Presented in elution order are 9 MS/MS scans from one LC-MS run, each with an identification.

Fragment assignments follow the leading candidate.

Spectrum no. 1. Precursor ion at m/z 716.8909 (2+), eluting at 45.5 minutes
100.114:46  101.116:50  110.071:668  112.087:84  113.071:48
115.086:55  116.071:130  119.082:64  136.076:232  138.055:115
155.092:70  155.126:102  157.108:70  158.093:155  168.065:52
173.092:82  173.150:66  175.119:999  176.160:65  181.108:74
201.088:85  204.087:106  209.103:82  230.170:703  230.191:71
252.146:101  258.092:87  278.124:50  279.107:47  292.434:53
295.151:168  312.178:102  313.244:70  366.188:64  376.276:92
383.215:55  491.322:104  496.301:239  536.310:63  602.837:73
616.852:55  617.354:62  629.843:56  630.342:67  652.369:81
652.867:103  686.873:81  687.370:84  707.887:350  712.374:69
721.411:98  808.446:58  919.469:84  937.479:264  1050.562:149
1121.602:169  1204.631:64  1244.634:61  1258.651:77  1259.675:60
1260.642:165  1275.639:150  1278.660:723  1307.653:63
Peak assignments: 175.119 -> y1 +R | 312.178 -> y2 +H | 383.215 -> y3 +A | 496.301 -> y4 +I | 712.374 -> y6 +SE | 616.852 -> y8^2 +YK[+229.1629] | 652.369 -> y9^2 +A | 201.088 -> b2 +EA | 721.411 -> b4 +YK[+229.1629] | 808.446 -> b5 +S | 937.479 -> b6 +E | 1050.562 -> b7 +I | 1121.602 -> b8 +A | 1258.651 -> b9 +H | 629.843 -> b9^2 | 157.108 -> y1-18 | 158.093 -> y1-17 | 295.151 -> y2-17 | 366.188 -> y3-17 | 919.469 -> b6-18 | 173.092 -> a2 | 707.887 -> p-18^2 | 181.108 -> AH-28 internal | 209.103 -> AH internal | 110.071 -> imm H | 112.087 -> imm R-17 | 136.076 -> imm Y | 230.170 -> tag ion | 617.354 -> y8^2 13C | 630.342 -> b9^2 13C | 652.867 -> y9^2 13C
Proposed peptide: EAYK[+229.1629]SEIAHR
How sure: confident
Calculated mass: 1431.7673 Da
Precursor neutral mass: 1431.767 Da

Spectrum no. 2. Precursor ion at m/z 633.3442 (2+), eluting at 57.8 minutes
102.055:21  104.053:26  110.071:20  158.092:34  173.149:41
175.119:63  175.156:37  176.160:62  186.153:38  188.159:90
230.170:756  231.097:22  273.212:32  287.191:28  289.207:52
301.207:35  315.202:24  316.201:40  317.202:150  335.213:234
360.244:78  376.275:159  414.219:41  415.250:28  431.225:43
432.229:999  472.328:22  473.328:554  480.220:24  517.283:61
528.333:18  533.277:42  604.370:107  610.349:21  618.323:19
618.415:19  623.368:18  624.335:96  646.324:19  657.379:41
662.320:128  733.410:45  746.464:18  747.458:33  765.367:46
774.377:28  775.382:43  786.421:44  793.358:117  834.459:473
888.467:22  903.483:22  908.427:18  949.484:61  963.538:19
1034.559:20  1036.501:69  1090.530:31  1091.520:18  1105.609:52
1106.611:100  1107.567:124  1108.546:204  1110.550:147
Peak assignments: 376.275 -> y1 +K[+229.1629] | 473.328 -> y2 +P | 604.370 -> y3 +M | 733.410 -> y4 +E | 834.459 -> y5 +T | 949.484 -> y6 +N[+0.9840] | 317.202 -> b1 +[+229.1629]-S | 432.229 -> b2 +N[+0.9840] | 533.277 -> b3 +T | 662.320 -> b4 +E | 793.358 -> b5 +M | 414.219 -> b2-18 | 289.207 -> a1 | 765.367 -> a5 | 624.335 -> p-18^2 | 231.097 -> TE internal | 102.055 -> imm E | 104.053 -> imm M | 230.170 -> tag ion
Proposed peptide: [+229.1629]-SN[+0.9840]TEMPK[+229.1629]
How sure: confident
Calculated mass: 1264.6739 Da
Precursor neutral mass: 1264.674 Da

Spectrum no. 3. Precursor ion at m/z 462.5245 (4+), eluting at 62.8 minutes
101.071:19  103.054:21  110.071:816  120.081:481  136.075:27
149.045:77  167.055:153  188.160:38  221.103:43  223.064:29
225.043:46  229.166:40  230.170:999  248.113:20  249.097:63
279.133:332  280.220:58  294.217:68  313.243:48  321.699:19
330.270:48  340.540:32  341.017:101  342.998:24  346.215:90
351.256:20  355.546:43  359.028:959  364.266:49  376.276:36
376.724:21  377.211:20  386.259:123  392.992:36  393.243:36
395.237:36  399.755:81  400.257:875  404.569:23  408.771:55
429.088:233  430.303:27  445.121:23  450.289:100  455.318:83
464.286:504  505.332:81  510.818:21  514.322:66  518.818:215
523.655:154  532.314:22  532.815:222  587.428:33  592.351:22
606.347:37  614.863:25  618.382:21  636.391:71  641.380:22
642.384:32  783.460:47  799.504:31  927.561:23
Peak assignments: 279.133 -> y2 +PY | 636.391 -> y3 +K[+229.1629] | 783.460 -> y4 +F | 587.428 -> b1 +[+229.1629]-K[+229.1629] | 294.217 -> b1^2 | 799.504 -> b3 +PD | 400.257 -> b3^2 | 927.561 -> b4 +Q | 464.286 -> b4^2 | 532.815 -> b5^2 +H | 355.546 -> b5^3 | 606.347 -> b6^2 +F | 404.569 -> b6^3 | 523.655 -> b7^3 +K[+229.1629] | 618.382 -> y3-18 | 455.318 -> K[+229.1629]P internal | 505.332 -> FK[+229.1629] internal | 101.071 -> imm Q | 110.071 -> imm H | 120.081 -> imm F | 136.075 -> imm Y | 230.170 -> tag ion
Proposed peptide: [+229.1629]-K[+229.1629]PDQHFK[+229.1629]PY
How sure: confident
Calculated mass: 1846.0710 Da
Precursor neutral mass: 1846.069 Da

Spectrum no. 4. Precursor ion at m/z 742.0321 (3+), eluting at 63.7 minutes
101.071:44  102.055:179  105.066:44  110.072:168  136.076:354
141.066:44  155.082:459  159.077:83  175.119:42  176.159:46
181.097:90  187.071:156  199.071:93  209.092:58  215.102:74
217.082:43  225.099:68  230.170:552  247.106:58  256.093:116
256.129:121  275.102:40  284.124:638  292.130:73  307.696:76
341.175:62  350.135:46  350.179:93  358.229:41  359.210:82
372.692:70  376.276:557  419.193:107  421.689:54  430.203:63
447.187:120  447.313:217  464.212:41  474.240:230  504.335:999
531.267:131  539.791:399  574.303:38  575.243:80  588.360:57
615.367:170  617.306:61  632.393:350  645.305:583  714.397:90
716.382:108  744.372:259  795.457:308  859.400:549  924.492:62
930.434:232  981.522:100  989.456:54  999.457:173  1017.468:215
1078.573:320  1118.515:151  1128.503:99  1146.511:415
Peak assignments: 376.276 -> y1 +K[+229.1629] | 447.313 -> y2 +A | 504.335 -> y3 +G | 632.393 -> y4 +Q | 795.457 -> y5 +Y | 924.492 -> y6 +E | 981.522 -> y7 +G | 1078.573 -> y8 +P | 539.791 -> y8^2 | 359.210 -> b1 +[+229.1629]-E | 474.240 -> b2 +N[+0.9840] | 645.305 -> b4 +GN | 744.372 -> b5 +V | 859.400 -> b6 +D | 930.434 -> b7 +A | 1017.468 -> b8 +S | 1146.511 -> b9 +E | 615.367 -> y4-17 | 999.457 -> b8-18 | 1128.503 -> b9-18 | 617.306 -> a4 | 716.382 -> a5 | 1118.515 -> a9 | 141.066 -> AS-18 internal | 155.082 -> PG internal | 159.077 -> AS internal | 187.071 -> DA internal | 199.071 -> SE-18 internal | 215.102 -> VD internal | 217.082 -> SE internal | 284.124 -> EPG internal | 292.130 -> YQ internal | 350.135 -> GEY internal | 447.187 -> PGEY internal | 575.243 -> PGEYQ internal | 101.071 -> imm Q | 102.055 -> imm E | 136.076 -> imm Y | 230.170 -> tag ion
Proposed peptide: [+229.1629]-EN[+0.9840]GNVDASEPGEYQGAK[+229.1629]
How sure: confident
Calculated mass: 2223.0697 Da
Organism: Canis lupus
Precursor neutral mass: 2223.074 Da

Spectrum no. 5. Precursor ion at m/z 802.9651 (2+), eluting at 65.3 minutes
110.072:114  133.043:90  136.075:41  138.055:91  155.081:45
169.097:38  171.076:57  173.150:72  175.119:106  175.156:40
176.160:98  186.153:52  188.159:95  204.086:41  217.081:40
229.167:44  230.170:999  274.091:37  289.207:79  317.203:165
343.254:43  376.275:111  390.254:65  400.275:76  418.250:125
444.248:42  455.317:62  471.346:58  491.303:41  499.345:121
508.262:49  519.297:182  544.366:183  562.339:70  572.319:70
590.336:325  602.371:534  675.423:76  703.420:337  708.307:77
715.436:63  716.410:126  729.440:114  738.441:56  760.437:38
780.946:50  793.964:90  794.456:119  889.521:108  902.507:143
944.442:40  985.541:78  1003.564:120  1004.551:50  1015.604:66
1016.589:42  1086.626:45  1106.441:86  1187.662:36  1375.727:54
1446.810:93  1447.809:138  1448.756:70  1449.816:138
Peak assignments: 602.371 -> y3 +PK[+229.1629]E | 716.410 -> y4 +N | 902.507 -> y6 +VS | 1015.604 -> y7 +L | 1086.626 -> y8 +A | 317.203 -> b1 +[+229.1629]-S | 418.250 -> b2 +T | 519.297 -> b3 +T | 590.336 -> b4 +A | 703.420 -> b5 +L | 889.521 -> b7 +VS | 1003.564 -> b8 +N | 729.440 -> b10^2 +PK[+229.1629] | 572.319 -> b4-18 | 985.541 -> b8-18 | 289.207 -> a1 | 390.254 -> a2 | 491.303 -> a3 | 562.339 -> a4 | 675.423 -> a5 | 793.964 -> p-18^2 | 794.456 -> p-17^2 | 455.317 -> PK[+229.1629] internal | 230.170 -> tag ion
Proposed peptide: [+229.1629]-STTALVSNPK[+229.1629]E
How sure: confident
Calculated mass: 1603.9187 Da
Organism: Canis lupus
Precursor neutral mass: 1603.916 Da

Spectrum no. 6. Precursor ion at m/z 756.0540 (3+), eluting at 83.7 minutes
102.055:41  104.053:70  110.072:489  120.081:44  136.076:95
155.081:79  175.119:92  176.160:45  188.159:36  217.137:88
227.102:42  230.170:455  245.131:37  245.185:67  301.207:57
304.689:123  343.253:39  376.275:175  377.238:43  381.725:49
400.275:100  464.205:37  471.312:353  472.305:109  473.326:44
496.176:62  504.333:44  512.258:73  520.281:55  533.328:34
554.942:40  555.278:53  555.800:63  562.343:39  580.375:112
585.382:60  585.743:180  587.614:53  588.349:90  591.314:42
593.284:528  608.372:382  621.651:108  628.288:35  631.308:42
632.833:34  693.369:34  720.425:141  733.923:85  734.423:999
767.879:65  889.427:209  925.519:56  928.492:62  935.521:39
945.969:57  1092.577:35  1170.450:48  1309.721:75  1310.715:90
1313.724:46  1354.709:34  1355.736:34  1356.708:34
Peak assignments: 245.185 -> y2 +LL | 301.207 -> b1 +[+229.1629]-A | 400.275 -> b2 +V | 471.312 -> b3 +A | 608.372 -> b4 +H | 304.689 -> b4^2 | 381.725 -> b6^2 +PG | 925.519 -> b7 +Y | 520.281 -> b8^2 +N | 555.800 -> b9^2 +A | 591.314 -> b10^2 +A | 767.879 -> b13^2 +THD | 889.427 -> b15^2 +QD | 945.969 -> b16^2 +I | 1092.577 -> b9-18 | 632.833 -> b11-18^2 | 580.375 -> a4 | 496.176 -> HDQD internal | 104.053 -> imm M | 110.072 -> imm H | 136.076 -> imm Y | 230.170 -> tag ion
Proposed peptide: [+229.1629]-AVAHPGYNAATHDQDIMLL
How sure: confident
Calculated mass: 2265.1415 Da
Precursor neutral mass: 2265.140 Da

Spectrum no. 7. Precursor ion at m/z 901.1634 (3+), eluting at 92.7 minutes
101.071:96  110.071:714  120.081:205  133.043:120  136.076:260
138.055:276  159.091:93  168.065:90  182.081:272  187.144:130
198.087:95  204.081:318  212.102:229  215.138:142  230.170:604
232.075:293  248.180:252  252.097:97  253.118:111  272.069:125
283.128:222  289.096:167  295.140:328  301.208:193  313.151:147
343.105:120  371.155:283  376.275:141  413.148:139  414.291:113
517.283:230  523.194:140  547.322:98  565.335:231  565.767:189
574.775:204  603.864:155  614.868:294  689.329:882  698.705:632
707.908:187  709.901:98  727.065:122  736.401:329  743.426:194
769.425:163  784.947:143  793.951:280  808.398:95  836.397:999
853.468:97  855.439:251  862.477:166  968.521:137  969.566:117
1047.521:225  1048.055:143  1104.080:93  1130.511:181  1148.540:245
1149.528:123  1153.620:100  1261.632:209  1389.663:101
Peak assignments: 182.081 -> y1 +Y | 283.128 -> y2 +T | 565.335 -> b6^2 | 614.868 -> b7^2 +V | 707.908 -> b8^2 +W | 743.426 -> b9^2 +A | 793.951 -> b10^2 +T | 862.477 -> b11^2 +H | 1153.620 -> b17^2 | 784.947 -> b10-18^2 | 853.468 -> b11-18^2 | 371.155 -> PSAD internal | 101.071 -> imm Q | 110.071 -> imm H | 136.076 -> imm Y | 159.091 -> imm W | 230.170 -> tag ion
Proposed peptide: [+229.1629]-K[+229.1629]EPSTQVWATHPSADLVLTY
How sure: probable
Calculated mass: 2700.4529 Da
Organism: Canis lupus
Precursor neutral mass: 2700.468 Da

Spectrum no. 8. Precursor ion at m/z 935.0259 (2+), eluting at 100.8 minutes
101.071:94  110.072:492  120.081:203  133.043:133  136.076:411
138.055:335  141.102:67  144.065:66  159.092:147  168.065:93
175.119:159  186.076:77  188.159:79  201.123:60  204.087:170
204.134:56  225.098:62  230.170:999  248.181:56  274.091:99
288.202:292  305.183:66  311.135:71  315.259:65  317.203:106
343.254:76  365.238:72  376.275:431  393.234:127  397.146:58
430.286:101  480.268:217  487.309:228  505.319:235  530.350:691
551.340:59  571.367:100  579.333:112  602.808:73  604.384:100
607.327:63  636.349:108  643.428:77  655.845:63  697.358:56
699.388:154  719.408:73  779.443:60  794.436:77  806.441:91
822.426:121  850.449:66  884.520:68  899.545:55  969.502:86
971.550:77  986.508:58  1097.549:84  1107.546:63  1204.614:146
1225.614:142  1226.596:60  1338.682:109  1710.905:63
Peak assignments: 376.275 -> y1 +K[+229.1629] | 530.350 -> y3 +PG | 643.428 -> y4 +L | 899.545 -> y6 +QQ | 393.234 -> b1 +[+229.1629]-Y | 480.268 -> b2 +S | 579.333 -> b3 +V | 636.349 -> b4 +G | 822.426 -> b5 +W | 969.502 -> b6 +F | 1097.549 -> b7 +Q | 1225.614 -> b8 +Q | 1338.682 -> b9 +L | 365.238 -> a1 | 551.340 -> a3 | 794.436 -> a5 | 101.071 -> imm Q | 120.081 -> imm F | 136.076 -> imm Y | 159.092 -> imm W | 230.170 -> tag ion
Proposed peptide: [+229.1629]-YSVGWFQQLPGK[+229.1629] isolated at M+1
How sure: confident
Calculated mass: 1867.0398 Da
Precursor neutral mass: 1868.037 Da (M+1 peak)

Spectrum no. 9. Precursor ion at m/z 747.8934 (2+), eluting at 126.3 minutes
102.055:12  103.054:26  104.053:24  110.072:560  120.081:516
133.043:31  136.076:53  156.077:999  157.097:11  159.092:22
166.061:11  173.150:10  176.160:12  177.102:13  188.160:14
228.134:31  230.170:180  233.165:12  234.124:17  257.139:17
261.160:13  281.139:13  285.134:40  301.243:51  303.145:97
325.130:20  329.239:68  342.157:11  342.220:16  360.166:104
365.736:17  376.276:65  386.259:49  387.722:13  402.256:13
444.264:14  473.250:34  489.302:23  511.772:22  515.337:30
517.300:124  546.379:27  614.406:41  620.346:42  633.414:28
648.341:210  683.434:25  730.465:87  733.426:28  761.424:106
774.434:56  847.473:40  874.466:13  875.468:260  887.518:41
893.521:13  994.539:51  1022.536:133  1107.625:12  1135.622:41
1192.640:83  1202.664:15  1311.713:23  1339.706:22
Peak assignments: 156.077 -> y1 +H | 303.145 -> y2 +F | 360.166 -> y3 +G | 473.250 -> y4 +L | 329.239 -> b1 +[+229.1629]-V | 386.259 -> b2 +G | 517.300 -> b3 +M | 648.341 -> b4 +M | 761.424 -> b5 +L | 875.468 -> b6 +N | 1022.536 -> b7 +F | 1135.622 -> b8 +L | 1192.640 -> b9 +G | 1339.706 -> b10 +F | 285.134 -> y2-18 | 342.157 -> y3-18 | 301.243 -> a1 | 489.302 -> a3 | 620.346 -> a4 | 733.426 -> a5 | 847.473 -> a6 | 994.539 -> a7 | 1107.625 -> a8 | 1311.713 -> a10 | 228.134 -> LN internal | 233.165 -> FL-28 internal | 261.160 -> FL internal | 104.053 -> imm M | 110.072 -> imm H | 120.081 -> imm F | 230.170 -> tag ion
Proposed peptide: [+229.1629]-VGMMLNFLGFH
How sure: confident
Calculated mass: 1493.7726 Da
Precursor neutral mass: 1493.772 Da

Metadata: This sample is of Canis lupus familiaris origin. Cerebrospinal fluid proteomes of healthy dogs, dogs with idiopathic epilepsy with or without antiepileptic medication, and dogs with seizures due to structural brain abnormalities were compared. Individual samples were TMT-labelled and multiplexed with a pooled internal standard. Sample conditions: material: cerebrospinal fluid. Protease for the digest: trypsin. Recorded on Q Exactive Plus.